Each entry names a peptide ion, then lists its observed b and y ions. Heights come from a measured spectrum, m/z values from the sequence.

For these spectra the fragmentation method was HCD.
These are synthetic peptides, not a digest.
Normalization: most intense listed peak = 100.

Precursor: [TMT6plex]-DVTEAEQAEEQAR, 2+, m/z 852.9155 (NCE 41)
175.1190 45 y1
246.1561 10 y2
345.1971 100 b1
374.2146 26 y3
444.2656 27 b2
503.2572 24 y4
545.3132 21 b3
632.2998 5 y5
674.3558 50 b4
703.3369 9 y6
745.3929 38 b5
831.3955 16 y7
874.4355 31 b6
960.4381 6 y8
1002.4941 15 b7
1031.4752 19 y9
1073.5312 7 b8
1160.5178 7 y10
1202.5739 4 b9
1261.5656 11 y11
1331.6165 2 b10
1360.6339 15 y12
1459.6750 1 b11

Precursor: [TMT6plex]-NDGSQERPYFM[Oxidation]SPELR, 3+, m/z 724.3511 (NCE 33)
175.1190 38 y1
288.2030 100 y2
459.2401 31 b2
508.7516 38 b7^2
514.2984 12 y4
603.2936 6 b4
712.3438 6 b10^2
731.3522 6 b5
856.9067 6 y14^2
860.3947 6 b6
942.4252 19 b14^2

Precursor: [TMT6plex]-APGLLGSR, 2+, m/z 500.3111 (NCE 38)
175.1190 50 y1
262.1510 4 y2
301.2073 100 b1
319.1725 8 y3
350.2110 6 y7^2
398.2601 2 b2
432.2565 8 y4
455.2816 23 b3
545.3406 3 y5
568.3656 70 b4
602.3621 8 y6
681.4497 21 b5
699.4148 100 y7
738.4711 13 b6

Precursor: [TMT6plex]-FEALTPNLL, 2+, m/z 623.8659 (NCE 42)
132.1019 3 y1
245.1860 7 y2
377.2386 18 b1
456.2816 3 y4
506.2812 54 b2
577.3184 100 b3
690.4024 74 b4
791.4501 47 b5
888.5028 1 b6
1002.5458 9 b7

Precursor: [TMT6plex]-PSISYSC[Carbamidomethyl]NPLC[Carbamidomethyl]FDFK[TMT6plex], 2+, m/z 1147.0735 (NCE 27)
376.2757 24 y1
414.2550 10 b2
523.3442 100 y2
527.3391 28 b3
614.3711 18 b4
638.3711 15 y3
777.4344 18 b5
785.4395 14 y4
864.4664 10 b6
945.4702 16 y5
1024.4971 9 b7
1138.5400 91 b8
1155.6069 28 y7
1269.6499 7 y8
1348.6769 8 b10
1429.6805 3 y9
1508.7075 4 b11
1516.7126 6 y10
1679.7759 3 y11
1766.8080 4 y12

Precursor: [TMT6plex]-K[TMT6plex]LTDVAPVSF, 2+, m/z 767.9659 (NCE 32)
166.0863 3 y1
253.1183 11 y2
352.1867 1 y3
449.2395 24 y4
508.3312 28 b5^2
520.2766 4 y5
543.8498 100 b6^2
587.4281 5 b1
592.3762 44 b7^2
641.9104 55 b8^2
685.4264 22 b9^2
700.5121 2 b2
801.5599 2 b3
916.5868 23 b4
1015.6552 23 b5
1086.6923 53 b6
1282.8135 4 b8

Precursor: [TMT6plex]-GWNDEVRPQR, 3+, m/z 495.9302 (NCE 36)
175.1190 48 y1
200.6188 5 y3^2
278.6693 3 y4^2
287.1917 9 b1
303.1775 2 y2
328.2036 100 y5^2
392.7249 59 y6^2
400.2303 56 y3
450.2383 4 y7^2
473.2710 11 b2
543.7802 10 b7^2
587.3139 19 b3
600.2994 5 y9^2
656.3358 20 b9^2
702.3409 74 b4
831.3834 34 b5
930.4518 4 b6

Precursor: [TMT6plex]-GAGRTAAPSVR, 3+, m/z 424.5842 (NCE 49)
175.1190 100 y1
229.6397 8 y4^2
274.1874 8 y2
286.1793 11 b4^2
287.1917 16 b1
358.2288 35 b2
361.2194 18 y3
372.2217 18 b6^2
407.7403 27 b7^2
415.2502 26 b3
458.2722 41 y4
529.3093 22 y5
600.3464 18 y6
701.3940 16 y7

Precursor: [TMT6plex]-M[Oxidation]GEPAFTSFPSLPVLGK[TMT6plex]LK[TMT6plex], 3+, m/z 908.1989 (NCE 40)
376.2757 27 y1
377.2056 7 b1
423.8125 2 y3^2
434.2271 3 b2
452.3232 9 y4^2
489.3598 20 y2
508.8653 16 y5^2
558.3995 3 y6^2
563.2697 43 b3
606.9258 72 y7^2
660.3224 2 b4
663.4679 10 y8^2
706.9839 2 y9^2
731.3596 62 b5
755.5103 21 y10^2
829.0445 3 y11^2
846.6177 11 y3
878.4280 20 b6
903.6392 51 y4
923.0844 1 y13^2
979.4756 7 b7
1016.7232 35 y5
1066.5077 14 b8
1080.6635 1 y16^2
1115.7916 13 y6
1212.8444 100 y7
1325.9285 5 y8
1397.6609 1 b11
1412.9604 7 y9
1510.0133 21 y10
1657.0817 1 y11
1744.1136 1 y12

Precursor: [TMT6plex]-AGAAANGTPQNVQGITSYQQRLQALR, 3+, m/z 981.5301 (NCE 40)
175.1190 73 y1
288.2030 8 y2
301.2073 33 b1
358.2288 32 b2
359.2401 13 y3
378.7456 2 y6^2
429.2659 54 b3
442.7749 3 y7^2
487.2987 13 y4
500.3030 75 b4
571.3401 58 b5
600.3828 19 y5
631.8518 5 y10^2
682.3757 5 y11^2
685.3831 43 b6
738.9177 2 y12^2
742.4045 58 b7
767.4285 4 y13^2
831.4577 5 y14^2
843.4522 100 b8
880.9919 7 y15^2
938.0134 4 y16^2
1050.5691 28 y18^2
1068.5636 8 b10
1129.6036 10 y20^2
1182.6064 10 b11
1186.6251 6 y21^2
1222.1437 6 y22^2
1228.6459 5 b22^2
1257.6622 5 y23^2
1262.6964 5 y10
1281.6749 3 b12
1293.1808 3 y24^2
1321.6915 15 y25^2
1363.7440 5 y11
1384.7357 6 b25^2
1533.8496 3 y13

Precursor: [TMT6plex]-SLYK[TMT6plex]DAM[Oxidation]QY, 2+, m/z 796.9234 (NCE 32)
310.1397 3 y2
317.2022 11 b1
430.2863 12 b2
457.1751 1 y3
475.8074 8 b4^2
533.3209 100 b5^2
568.8394 31 b6^2
593.3496 9 b3
642.3571 15 b7^2
706.3864 20 b8^2
950.6075 3 b4
1000.4971 3 y6
1065.6345 10 b5
1136.6716 6 b6
1163.5604 3 y7
1276.6445 3 y8
1283.7070 1 b7